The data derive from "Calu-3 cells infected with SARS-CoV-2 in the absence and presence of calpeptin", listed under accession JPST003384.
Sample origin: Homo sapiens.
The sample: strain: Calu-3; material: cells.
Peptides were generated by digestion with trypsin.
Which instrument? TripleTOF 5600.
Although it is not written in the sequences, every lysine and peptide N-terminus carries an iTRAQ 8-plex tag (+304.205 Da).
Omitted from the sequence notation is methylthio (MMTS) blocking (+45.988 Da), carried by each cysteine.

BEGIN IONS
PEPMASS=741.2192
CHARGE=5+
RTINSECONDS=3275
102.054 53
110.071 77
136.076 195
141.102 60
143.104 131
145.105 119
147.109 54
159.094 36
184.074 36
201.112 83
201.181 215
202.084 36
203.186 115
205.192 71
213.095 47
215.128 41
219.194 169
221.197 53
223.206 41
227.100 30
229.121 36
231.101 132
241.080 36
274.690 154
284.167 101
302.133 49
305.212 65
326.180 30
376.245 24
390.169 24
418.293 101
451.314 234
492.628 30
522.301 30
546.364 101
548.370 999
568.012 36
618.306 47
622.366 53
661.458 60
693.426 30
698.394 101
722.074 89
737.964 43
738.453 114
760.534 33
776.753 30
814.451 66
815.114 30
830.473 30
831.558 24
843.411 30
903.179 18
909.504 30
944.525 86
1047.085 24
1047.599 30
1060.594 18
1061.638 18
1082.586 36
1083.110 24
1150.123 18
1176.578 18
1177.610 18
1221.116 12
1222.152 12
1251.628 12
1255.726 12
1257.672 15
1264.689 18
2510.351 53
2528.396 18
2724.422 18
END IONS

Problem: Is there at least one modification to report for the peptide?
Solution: No reportable modification.

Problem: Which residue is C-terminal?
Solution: Lysine, i.e. K.

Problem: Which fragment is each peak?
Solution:
* 451.314 = y1 +K
* 548.370 = y2 +P
* 274.690 = y2^2+
* 661.458 = y3 +L
* 760.534 = y4 +V
* 831.558 = y5 +A
* 1061.638 = y7 +TE
* 418.293 = b1 +I
* 546.364 = b2 +Q
* 693.426 = b3 +F
* 830.473 = b4 +H
* 944.525 = b5 +N
* 522.301 = b6^2+ +V
* 738.453 = b7^2+ +K
* 492.628 = b7^3+
* 568.012 = b9^3+ +PE
* 622.366 = b10^3+ +Y
* 1047.085 = b12^2+ +LD
* 698.394 = b12^3+
* 1082.586 = b13^2+ +A
* 722.074 = b13^3+
* 814.451 = b15^3+ +YN
* 1264.689 = b16^2+ +S
* 2510.351 = b16-18
* 2724.422 = b18-18
* 184.074 = NS-18 internal
* 202.084 = NS internal
* 229.121 = LD internal
* 302.133 = TEA internal
* 390.169 = PEY internal
* 102.054 = immonium E
* 110.071 = immonium H
* 136.076 = immonium Y
* 305.212 = intact tag

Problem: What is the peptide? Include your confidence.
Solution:
  IQFHNVKPEYLDAYNSLTEAVLPK	99%

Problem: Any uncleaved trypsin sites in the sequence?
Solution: The peptide contains none.

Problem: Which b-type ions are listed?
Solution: b1, b2, b3, b4, b5, b6, b7, b9, b10, b12, b13, b15 and b16.

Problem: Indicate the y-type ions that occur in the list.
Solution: y1, y2, y3, y4, y5 and y7.